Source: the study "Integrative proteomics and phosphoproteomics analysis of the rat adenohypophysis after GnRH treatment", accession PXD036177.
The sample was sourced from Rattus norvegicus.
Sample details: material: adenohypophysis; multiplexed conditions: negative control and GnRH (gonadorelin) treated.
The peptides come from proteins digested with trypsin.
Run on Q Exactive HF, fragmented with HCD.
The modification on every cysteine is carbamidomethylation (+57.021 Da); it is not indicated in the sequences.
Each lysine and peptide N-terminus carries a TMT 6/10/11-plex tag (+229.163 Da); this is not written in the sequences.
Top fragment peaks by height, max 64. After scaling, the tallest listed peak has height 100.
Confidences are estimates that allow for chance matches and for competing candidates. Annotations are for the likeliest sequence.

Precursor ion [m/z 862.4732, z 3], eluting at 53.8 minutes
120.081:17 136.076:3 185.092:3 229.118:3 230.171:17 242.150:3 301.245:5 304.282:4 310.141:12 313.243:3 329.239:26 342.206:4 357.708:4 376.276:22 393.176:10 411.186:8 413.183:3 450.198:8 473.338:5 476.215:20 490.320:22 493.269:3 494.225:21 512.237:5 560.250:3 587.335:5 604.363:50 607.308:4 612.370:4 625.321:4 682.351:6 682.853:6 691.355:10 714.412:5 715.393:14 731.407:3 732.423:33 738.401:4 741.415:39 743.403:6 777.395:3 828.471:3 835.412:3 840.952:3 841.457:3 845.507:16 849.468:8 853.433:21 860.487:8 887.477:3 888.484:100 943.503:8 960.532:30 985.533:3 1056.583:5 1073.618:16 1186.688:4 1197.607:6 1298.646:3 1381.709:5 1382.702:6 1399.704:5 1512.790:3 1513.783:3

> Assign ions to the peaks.
888.484 b5, 604.363 y3, 741.415 b4, 732.423 y4, 960.532 y6, 329.239 b1, 376.276 y1, 490.320 y2, 230.171 whole tag, 120.081 immonium F, 1073.618 y7, 845.507 y5, 715.393 y4-NH3, 310.141 internal PPD, 860.487 a5, 943.503 y6-NH3, 411.186 internal PPDT, 849.468 y13²⁺, 1197.607 b8, 1382.702 b10-H2O iso1, 743.403 y11-H2O²⁺, 587.335 y3-NH3, 512.237 internal PPDTT, 1381.709 b10-H2O, 1399.704 b10, 1056.583 y7-NH3, 301.245 a1, 714.412 y4-H2O, 612.370 b3, 1186.688 y8, 625.321 internal PPDTTL, 841.457 y13-NH3²⁺ iso1, 985.533 b6, 1513.783 b11 iso1, 229.118 internal LD, 413.183 internal PWE, 828.471 y5-NH3, 242.150 internal LQ, 1512.790 b11, 840.952 y13-NH3²⁺, 560.250 internal PWEF

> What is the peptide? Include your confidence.
VPWEFPPDTTLLDLQNNK [99%]

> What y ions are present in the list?
y1, y2, y3, y4, y5, y6, y7, y8 and y13.

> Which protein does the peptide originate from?
Decorin (Dcn, Q01129), residues 70 to 87.